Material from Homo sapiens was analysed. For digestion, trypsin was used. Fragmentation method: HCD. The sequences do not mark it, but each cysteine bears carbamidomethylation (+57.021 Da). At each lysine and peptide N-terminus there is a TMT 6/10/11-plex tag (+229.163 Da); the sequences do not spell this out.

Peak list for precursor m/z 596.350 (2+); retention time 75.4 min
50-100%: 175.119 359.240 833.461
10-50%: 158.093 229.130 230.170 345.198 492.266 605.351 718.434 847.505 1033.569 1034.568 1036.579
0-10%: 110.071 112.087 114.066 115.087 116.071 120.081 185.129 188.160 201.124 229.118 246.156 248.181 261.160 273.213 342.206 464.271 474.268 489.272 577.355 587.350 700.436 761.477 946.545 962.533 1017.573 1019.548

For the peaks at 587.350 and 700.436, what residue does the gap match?
It works out to 113.086, which fits leucine or isoleucine (L/I) (residue mass 113.084).

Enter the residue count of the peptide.
8 residues.

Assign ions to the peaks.
y1: 175.119
y2: 246.156
y3: 359.240
y4: 474.268
y5: 587.350
y6: 700.436
y7: 847.505
b1: 345.198
b2: 492.266
b3: 605.351
b4: 718.434
b5: 833.461
b6: 946.545
y1-NH3: 158.093
y2-NH3: 229.130
y6-NH3²⁺: 342.206
a2: 464.271
a3: 577.355
int IA: 185.129
int LD-CO: 201.124
int LD: 229.118
int FL: 261.160
int FLLD: 489.272
imm R-NH3: 112.087
imm F: 120.081
cleaved tag: 230.170

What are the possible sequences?
DFLLDIAR (prob. 99%)